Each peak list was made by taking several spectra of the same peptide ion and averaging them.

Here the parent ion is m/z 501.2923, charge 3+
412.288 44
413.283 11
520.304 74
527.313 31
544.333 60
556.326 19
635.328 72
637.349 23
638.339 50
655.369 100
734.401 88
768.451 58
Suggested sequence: KGILDQIVDPYLK, very strong
Modifications: none; Calculated mass: 1500.8552 Da; Matched intensity: 86%
Peak labels: 412.29 is b4, 520.30 is y4, 527.31 is b5, 635.33 is y5, 637.35 is b6-18, 638.34 is b6-17, 655.37 is b6, 734.40 is y6, 768.45 is b7

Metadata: The sample derives from Zea mays. Tandem mass spectra were obtained by CID.